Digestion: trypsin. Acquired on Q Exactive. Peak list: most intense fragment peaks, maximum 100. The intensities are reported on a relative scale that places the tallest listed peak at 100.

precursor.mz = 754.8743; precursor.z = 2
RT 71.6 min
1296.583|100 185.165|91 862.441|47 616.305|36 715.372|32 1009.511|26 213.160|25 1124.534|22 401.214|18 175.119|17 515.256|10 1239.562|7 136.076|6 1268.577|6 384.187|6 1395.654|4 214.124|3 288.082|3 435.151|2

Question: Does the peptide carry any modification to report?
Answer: No modifications to list.

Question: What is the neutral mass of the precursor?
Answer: 1507.734 Da, where the mass equals 2 times (m/z − 1.00728).

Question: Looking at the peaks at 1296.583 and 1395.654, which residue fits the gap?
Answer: For a gap of 99.071, the match is valine (V), with residue mass 99.068.

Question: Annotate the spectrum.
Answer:
y11	1296.583
a2	185.165
y7	862.441
y5	616.305
y6	715.372
y8	1009.511
b2	213.160
y9	1124.534
y3	401.214
y1	175.119
y4	515.256
y10	1239.562
y3-NH3	384.187
y12	1395.654
int GDD	288.082
int GDDF	435.151

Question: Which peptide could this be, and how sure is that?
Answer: IVGDDFFVTNPER - 99%

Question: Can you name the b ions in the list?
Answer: b2.

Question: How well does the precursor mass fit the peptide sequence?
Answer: Theory gives m/z 754.8726; the error is then +2.2 ppm.

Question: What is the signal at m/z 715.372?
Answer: m/z 715.372 corresponds to y6, i.e. the last 6 residues (VTNPER), charge 1+.